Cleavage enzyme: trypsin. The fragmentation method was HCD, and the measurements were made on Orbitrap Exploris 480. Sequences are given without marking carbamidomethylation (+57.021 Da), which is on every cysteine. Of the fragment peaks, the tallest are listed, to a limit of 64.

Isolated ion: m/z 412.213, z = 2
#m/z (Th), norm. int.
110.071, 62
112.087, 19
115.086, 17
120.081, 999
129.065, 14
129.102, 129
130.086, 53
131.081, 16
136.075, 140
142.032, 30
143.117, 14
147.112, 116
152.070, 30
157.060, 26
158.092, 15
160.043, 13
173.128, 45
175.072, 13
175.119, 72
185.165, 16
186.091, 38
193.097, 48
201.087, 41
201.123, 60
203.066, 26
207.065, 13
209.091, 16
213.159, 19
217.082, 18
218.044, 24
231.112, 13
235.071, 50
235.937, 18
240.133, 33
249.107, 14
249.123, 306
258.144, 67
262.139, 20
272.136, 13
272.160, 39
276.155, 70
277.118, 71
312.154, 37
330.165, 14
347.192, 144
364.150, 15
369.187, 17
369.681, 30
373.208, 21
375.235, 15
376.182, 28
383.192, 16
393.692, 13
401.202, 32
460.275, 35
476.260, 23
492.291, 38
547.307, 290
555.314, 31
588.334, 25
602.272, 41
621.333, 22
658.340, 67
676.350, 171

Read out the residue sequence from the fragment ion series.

Converting the precursor at m/z 412.213 (2+) to neutral mass gives 822.411 Da.

Reading the y ions from the C-terminus, with water plus a proton (19.018) as the start:
y1 147.112: +128.094 = K
y2 276.155: +129.043 = E
y3 347.192: +71.037 = A
y4 460.275: +113.083 = L/I
y5 547.307: +87.032 = S
y6 676.350: +129.043 = E
End of the y ladder to MH+: 147.07 = F

b fragments, read from the N-terminus, starting with one proton (1.007):
b2 277.118: +276.111 = a gap that may be E + F (this step gives no order)
b3 364.150: +87.032 = S

Result: FESIAEK, 822.412 Da (calculated). Caveat: nothing in these steps tells L from I.

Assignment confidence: 99%
Ion assignments:
* 120.081 = Imm-F
* 249.123 = a2+
* 547.307 = y5+
* 676.350 = y6+
* 347.192 = y3+
* 129.102 = y1-H2O+
* 147.112 = y1+
* 277.118 = b2+
* 276.155 = y2+
* 658.340 = y6-H2O+
* 258.144 = y2-H2O+
* 201.123 = internal SI
* 130.086 = y1-NH3+
* 173.128 = internal SI-CO
* 201.087 = internal AE
* 272.160 = internal SIA
* 460.275 = y4+
* 401.202 = internal ESIA
* 217.082 = internal ES
* 364.150 = b3+
* 330.165 = y3-NH3+